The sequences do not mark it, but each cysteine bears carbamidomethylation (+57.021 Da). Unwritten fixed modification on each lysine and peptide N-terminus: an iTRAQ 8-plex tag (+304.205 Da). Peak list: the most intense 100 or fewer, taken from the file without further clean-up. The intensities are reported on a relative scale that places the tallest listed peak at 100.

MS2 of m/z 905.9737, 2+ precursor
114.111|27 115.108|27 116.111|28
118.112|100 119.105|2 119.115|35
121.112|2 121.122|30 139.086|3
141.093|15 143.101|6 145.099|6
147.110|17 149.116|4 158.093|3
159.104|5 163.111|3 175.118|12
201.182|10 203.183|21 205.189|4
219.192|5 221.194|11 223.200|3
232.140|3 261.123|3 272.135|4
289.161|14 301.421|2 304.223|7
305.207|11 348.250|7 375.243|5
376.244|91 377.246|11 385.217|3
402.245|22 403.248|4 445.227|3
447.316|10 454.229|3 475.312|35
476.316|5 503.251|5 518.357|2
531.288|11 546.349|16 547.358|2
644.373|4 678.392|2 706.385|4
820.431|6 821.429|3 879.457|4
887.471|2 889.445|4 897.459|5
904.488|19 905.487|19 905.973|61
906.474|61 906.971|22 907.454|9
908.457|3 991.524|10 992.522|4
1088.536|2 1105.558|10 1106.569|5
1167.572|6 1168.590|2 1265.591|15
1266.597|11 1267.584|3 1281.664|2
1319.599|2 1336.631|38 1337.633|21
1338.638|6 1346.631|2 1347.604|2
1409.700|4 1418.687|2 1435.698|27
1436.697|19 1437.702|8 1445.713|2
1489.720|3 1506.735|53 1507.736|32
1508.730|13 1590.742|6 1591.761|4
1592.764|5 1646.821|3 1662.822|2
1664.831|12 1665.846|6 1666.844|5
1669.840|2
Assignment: AVACNSPYIEIGGR, probability 0.99
Calculated monoisotopic mass: 1809.9350 Da
Error: -1.2 ppm
Backbone bonds with an ion: 11 of 13
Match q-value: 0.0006
From protein: Lectin D (C7M84_017068, A0A423SL56)
Protein positions: 63-76
Species: Penaeus vannamei
Residues the ladder does not order: S6-Y8
Assignments: 118.11 = reporter, 376.24 = b1, 905.97 = parent 2+, 906.47 = parent 2+ M+1, 1336.63 = y12, 475.31 = b2, 119.12 = reporter, 121.12 = reporter, 116.11 = reporter, 114.11 = reporter, 115.11 = reporter, 1435.70 = y13, 906.97 = parent 2+ M+2, 402.25 = y4, 1337.63 = y12 M+1, 1436.70 = y13 M+1, 546.35 = b3, 1265.59 = y11, 289.16 = y3, 175.12 = y1, 1266.60 = y11 M+1, 377.25 = b1 M+1, 531.29 = y5, 447.32 = a2, 991.52 = y9, 1105.56 = y10, 1437.70 = y13 M+2, 348.25 = a1, 820.43 = b5, 1338.64 = y12 M+2, 1167.57 = b8, 1106.57 = y10 M+1, 476.32 = b2 M+1, 897.46 = parent-NH3 2+, 503.25 = internal-PYIE, 992.52 = y9 M+1, 644.37 = y6, 272.14 = y3-NH3, 403.25 = y4 M+1, 706.39 = b4, 889.45 = b6-H2O, 1409.70 = b10, 261.12 = internal-PY, 232.14 = y2, 385.22 = y4-NH3, 821.43 = b5 M+1, 158.09 = y1-NH3, 1319.60 = y12-NH3, 518.36 = a3, 678.39 = a4, 887.47 = y8-NH3, 1418.69 = y13-NH3, 121.11 = reporter, 1088.54 = y10-NH3, 119.11 = reporter

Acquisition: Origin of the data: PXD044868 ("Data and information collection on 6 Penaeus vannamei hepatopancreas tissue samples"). The analysed material came from Penaeus vannamei. Recorded for this sample: material: hepatopancreas; treatment: white spot syndrome virus infection; time: 12 h post infection. Digested with trypsin. For these measurements the instrument was Q Exactive HF.